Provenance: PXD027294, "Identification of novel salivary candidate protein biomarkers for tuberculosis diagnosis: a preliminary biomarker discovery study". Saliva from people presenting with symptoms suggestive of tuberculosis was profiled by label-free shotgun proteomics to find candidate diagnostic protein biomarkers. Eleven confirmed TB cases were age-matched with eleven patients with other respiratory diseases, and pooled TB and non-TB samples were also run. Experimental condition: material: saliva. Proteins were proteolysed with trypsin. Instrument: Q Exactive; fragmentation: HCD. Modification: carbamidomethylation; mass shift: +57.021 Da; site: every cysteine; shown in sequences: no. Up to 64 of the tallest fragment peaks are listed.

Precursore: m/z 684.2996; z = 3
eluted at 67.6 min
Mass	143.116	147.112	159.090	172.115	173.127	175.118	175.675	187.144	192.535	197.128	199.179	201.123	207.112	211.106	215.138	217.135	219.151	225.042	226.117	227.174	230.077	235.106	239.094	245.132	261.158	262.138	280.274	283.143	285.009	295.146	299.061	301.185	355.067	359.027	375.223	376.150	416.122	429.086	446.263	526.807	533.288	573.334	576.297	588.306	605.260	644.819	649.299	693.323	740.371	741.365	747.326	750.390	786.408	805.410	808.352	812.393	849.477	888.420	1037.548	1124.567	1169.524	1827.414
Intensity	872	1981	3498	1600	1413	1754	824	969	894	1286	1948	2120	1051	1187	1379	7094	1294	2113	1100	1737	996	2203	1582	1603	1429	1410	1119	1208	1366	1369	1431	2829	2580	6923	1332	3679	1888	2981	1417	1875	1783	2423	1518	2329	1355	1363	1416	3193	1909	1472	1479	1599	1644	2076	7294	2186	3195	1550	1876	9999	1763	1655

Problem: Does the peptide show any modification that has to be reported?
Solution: No reportable modification.

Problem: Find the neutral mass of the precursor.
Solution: The neutral mass is 2049.877 Da, from (m/z − 1.00728) × 3.

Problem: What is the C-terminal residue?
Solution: Lysine (K)

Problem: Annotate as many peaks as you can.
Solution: y1 +K (147.112) | y2 +D (262.138) | y3 +I (375.223) | y4 +A (446.263) | y5 +S (533.288) | y6 +C (693.323) | y7 +D (808.352) | y10 +DFV (1169.524) | immonium W (159.090)

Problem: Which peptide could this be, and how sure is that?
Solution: WANSYPYDFVDCSAIDK [confident, 99%]

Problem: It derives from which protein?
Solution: Lactoperoxidase (LPO, P22079), residues 685 to 701.